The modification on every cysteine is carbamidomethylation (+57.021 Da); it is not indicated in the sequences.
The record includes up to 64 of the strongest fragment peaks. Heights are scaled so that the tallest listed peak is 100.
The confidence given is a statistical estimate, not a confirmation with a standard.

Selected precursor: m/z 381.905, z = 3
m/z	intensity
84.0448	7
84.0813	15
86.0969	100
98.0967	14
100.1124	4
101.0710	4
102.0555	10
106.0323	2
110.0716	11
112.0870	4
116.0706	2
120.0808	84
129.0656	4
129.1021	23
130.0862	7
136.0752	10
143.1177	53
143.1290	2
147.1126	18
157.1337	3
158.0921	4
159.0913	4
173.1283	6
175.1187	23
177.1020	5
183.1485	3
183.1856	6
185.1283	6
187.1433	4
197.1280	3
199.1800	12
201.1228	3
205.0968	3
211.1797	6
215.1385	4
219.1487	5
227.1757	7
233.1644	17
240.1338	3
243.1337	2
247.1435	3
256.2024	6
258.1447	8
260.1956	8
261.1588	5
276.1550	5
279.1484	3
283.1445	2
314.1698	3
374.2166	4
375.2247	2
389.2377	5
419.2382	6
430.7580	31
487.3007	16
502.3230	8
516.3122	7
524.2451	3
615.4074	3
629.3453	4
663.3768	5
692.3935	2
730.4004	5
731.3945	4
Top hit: LAVASVTEILK (98%)
Modifications: none | Molecular formula: C52H94N12O16 | Calculated monoisotopic mass: 1142.6911 Da | Cleavages seen: 6 of 10 | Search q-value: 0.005 | Source protein: DnaJ homolog subfamily C member 13 (DNAJC13, O75165) | Residues: 1621-1631 | Taxon: Homo sapiens | Order taken from the database: L1-A2, A4-T7
Annotated peaks:
84.0448	Imm-E-H2O
84.0813	Imm-K-NH3
86.0969	Imm-L/I
102.0555	Imm-E
129.1021	y1-H2O
130.0862	y1-NH3
147.1126	y1
157.1337	a2
185.1283	b2
187.1433	y3++
240.1338	int. VAS-H2O
256.2024	a3
258.1447	int. VAS
260.1956	y2
430.7580	y8++
502.3230	y4

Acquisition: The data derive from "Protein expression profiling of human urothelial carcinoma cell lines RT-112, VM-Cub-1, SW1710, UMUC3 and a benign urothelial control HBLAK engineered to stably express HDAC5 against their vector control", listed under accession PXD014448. Sampled organism(s): Homo sapiens. Sample details: strain: HBLAK; material: cultured cells; genotype: empty vector control; health: benign urothelial; medium: CnT-Prime epithelial culture medium. Protease used: trypsin. Fragmentation by HCD; spectra measured on Q Exactive.